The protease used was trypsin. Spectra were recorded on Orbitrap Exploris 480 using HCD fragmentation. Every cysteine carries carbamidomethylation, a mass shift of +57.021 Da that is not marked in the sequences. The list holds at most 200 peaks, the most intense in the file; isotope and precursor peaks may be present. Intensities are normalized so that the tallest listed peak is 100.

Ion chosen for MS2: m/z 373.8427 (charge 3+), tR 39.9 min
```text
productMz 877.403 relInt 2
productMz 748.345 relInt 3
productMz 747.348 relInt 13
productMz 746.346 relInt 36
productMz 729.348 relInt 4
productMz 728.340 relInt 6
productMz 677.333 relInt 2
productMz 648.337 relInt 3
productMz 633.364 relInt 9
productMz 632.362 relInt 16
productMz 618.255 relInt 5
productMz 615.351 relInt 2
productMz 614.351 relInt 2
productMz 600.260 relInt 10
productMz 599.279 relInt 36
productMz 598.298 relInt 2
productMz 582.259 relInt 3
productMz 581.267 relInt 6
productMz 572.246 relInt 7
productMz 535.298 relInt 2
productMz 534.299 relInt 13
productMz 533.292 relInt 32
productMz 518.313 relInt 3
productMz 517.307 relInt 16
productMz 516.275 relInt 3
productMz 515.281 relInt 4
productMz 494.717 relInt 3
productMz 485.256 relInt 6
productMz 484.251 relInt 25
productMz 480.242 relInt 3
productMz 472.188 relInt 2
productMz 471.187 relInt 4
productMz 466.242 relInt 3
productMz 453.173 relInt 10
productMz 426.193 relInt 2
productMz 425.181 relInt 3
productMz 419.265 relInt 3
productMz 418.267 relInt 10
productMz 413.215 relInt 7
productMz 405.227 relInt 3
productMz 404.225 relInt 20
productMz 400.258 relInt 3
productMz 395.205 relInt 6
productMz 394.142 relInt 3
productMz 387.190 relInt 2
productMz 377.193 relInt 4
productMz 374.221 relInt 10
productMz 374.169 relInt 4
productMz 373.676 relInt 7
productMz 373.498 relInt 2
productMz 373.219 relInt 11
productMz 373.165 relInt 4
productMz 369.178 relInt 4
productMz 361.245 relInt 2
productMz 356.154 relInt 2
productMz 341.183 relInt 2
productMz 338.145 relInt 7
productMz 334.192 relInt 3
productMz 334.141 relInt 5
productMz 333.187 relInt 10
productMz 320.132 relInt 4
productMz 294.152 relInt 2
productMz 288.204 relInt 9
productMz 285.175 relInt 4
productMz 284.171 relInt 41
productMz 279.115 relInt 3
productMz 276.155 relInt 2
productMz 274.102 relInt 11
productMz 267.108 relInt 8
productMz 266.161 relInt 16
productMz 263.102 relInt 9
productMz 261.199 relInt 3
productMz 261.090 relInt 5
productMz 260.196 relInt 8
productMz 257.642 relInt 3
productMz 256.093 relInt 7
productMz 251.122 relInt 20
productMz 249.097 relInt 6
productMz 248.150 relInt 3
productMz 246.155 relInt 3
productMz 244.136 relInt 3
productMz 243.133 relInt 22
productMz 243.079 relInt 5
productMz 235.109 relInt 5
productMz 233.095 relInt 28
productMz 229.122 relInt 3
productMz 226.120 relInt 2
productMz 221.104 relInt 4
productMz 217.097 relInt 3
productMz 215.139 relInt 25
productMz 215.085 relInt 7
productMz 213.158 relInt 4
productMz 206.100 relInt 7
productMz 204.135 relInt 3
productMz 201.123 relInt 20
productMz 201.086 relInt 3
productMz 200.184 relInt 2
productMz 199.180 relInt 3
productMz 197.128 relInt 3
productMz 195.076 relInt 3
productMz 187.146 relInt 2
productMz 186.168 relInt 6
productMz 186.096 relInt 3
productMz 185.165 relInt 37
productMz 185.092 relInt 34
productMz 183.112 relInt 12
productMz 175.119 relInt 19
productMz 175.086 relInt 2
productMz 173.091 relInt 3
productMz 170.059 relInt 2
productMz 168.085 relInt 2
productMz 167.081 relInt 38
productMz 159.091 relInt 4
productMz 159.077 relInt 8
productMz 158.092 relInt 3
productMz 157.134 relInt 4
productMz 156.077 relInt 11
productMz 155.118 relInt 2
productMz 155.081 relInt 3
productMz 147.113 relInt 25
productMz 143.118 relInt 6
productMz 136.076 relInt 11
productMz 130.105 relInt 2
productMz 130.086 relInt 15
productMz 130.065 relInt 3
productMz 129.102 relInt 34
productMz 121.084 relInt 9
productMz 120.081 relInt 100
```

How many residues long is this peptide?
9 amino acid residues.

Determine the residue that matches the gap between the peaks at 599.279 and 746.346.
The observed gap, 147.067, agrees with the residue mass of phenylalanine (F), 147.068.

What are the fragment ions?
147.113 (y1) | 284.171 (y2) | 413.215 (y3) | 484.251 (y4) | 599.279 (y5) | 746.346 (y6) | 243.133 (b2) | 129.102 (y1-H2O) | 130.086 (y1-NH3) | 266.161 (y2-H2O) | 395.205 (y3-H2O) | 466.242 (y4-H2O) | 581.267 (y5-H2O) | 728.340 (y6-H2O) | 494.717 (y8-H2O 2+) | 618.255 (b5-H2O) | 215.139 (a2) | 334.141 (int(FDA)) | 338.145 (int(AEH)) | 394.142 (int(MFD)) | 453.173 (int(DAEH)) | 120.081 (imm(F)) | 121.084 (imm(F) M+1) | 130.105 (y1-H2O M+1) | 244.136 (b2 M+1) | 285.175 (y2 M+1) | 485.256 (y4 M+1) | 729.348 (y6-H2O M+1) | 747.348 (y6 M+1) | 748.345 (y6 M+2)

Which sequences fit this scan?
IEMFDAEHK 99%

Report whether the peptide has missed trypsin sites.
No missed sites.

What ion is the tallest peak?
The m/z 120.081 peak is imm(F), meaning the immonium ion of phenylalanine.